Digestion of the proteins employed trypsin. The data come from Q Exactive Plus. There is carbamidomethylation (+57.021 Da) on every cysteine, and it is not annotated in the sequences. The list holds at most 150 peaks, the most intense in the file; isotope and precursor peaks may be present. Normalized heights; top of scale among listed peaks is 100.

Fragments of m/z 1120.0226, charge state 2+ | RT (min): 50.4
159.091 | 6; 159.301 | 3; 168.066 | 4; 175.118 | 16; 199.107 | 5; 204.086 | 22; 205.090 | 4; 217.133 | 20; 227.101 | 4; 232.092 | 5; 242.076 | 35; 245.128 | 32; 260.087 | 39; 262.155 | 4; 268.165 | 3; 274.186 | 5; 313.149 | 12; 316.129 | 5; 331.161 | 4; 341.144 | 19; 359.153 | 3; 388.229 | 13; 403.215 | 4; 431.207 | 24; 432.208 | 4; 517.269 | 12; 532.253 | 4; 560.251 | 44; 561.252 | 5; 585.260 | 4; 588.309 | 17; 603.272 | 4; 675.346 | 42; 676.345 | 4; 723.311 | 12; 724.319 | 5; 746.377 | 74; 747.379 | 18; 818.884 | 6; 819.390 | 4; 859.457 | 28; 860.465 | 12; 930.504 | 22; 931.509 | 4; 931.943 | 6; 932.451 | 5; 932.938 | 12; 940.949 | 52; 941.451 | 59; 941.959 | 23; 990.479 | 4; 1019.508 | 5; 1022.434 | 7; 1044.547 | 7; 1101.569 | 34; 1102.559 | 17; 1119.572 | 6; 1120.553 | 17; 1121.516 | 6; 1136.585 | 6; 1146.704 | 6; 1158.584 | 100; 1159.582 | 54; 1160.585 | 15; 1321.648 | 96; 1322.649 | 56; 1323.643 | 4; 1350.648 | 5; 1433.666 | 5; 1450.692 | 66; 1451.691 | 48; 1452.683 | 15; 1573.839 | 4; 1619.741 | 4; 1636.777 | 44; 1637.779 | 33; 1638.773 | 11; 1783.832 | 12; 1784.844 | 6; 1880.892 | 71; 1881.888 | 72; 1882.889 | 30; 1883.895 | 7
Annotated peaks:
175.118	y1 +R
274.186	y2 +V
388.229	y3 +N
517.269	y4 +E
588.309	y5 +A
675.346	y6 +S
746.377	y7 +A
859.457	y8 +I
930.504	y9 +A
1044.547	y10 +N
1101.569	y11 +G
1158.584	y12 +G
1321.648	y13 +Y
1450.692	y14 +E
1636.777	y15 +W
818.884	y15(2+)
1783.832	y16 +F
1880.892	y17 +P
940.949	y17(2+)
990.479	y18(2+) +V
260.087	b3 +DGS
359.153	b4 +V
603.272	b6 +PF
1433.666	y14-NH3
1619.741	y15-NH3
931.943	y17-H2O(2+)
242.076	b3-H2O
341.144	b4-H2O
585.260	b6-H2O
232.092	a3
331.161	a4
217.133	int(PF-CO)
245.128	int(PF)
316.129	int(WE)
431.207	int(PFW)
560.251	int(PFWE)
723.311	int(PFWEY)
159.091	Imm-W
432.208	int(PFW)+i
561.252	int(PFWE)+i
676.345	y6+i
724.319	int(PFWEY)+i
747.379	y7+i
819.390	y15(2+)+i
860.465	y8+i
931.509	y9+i
932.451	y17-H2O(2+)+i
941.451	y17(2+)+i
941.959	y17(2+)+2i
1159.582	y12+i
1160.585	y12+2i
1322.649	y13+i
1323.643	y13+2i
1451.691	y14+i
1452.683	y14+2i
1637.779	y15+i
1638.773	y15+2i
1784.844	y16+i
1881.888	y17+i
1882.889	y17+2i
1883.895	y17+3i
Suggested sequence: DGSVPFWEYGGNAIASAENVR
How sure: 99%
Chemical formula: C99H143N27O33 | Mass error: -1.6 ppm | Share of listed intensity explained: 90% | Backbone bonds with an ion: 18 of 20 | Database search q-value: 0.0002 | Measured neutral mass: 2238.031 Da